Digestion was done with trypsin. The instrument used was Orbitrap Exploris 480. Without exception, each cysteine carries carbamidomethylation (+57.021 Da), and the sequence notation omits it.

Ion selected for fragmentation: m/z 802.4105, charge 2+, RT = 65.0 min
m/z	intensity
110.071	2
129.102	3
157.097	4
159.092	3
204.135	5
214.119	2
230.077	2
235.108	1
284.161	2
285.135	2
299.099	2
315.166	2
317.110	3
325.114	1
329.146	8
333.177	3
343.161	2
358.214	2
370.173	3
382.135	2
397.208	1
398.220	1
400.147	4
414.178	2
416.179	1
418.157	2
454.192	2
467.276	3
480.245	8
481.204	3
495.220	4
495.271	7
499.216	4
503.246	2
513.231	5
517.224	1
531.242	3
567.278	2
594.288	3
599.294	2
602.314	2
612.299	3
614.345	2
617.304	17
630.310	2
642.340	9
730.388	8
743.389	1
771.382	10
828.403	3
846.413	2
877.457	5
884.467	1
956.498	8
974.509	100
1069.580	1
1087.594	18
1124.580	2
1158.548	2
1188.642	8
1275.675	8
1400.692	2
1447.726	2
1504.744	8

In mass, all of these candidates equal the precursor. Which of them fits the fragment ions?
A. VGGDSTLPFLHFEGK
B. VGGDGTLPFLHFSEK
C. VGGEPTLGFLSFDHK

The answer is A. Looking at matched b and y ions, we get 20 for A, 6 for B and 5 for C.

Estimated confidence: 99%
Fragment ions: {"110.071": "Imm-H", "129.102": "a2", "157.097": "b2", "204.135": "y2", "214.119": "b3", "230.077": "internal GGD", "285.135": "internal HF", "315.166": "y3-H2O", "317.110": "internal GGDS", "329.146": "b4", "333.177": "y3", "358.214": "internal LPF", "398.220": "internal FLH", "414.178": "internal HFE", "416.179": "b5", "480.245": "y4", "495.271": "internal PFLH", "499.216": "b6-H2O", "517.224": "b6", "599.294": "y5-H2O", "602.314": "a7", "612.299": "b7-H2O", "617.304": "y5", "630.310": "b7", "642.340": "internal PFLHF", "730.388": "y6", "771.382": "internal PFLHFE", "877.457": "y7", "956.498": "y8-H2O", "974.509": "y8", "1069.580": "y9-H2O", "1087.594": "y9", "1124.580": "b11", "1188.642": "y10", "1275.675": "y11", "1400.692": "b13", "1447.726": "y13", "1504.744": "y14"}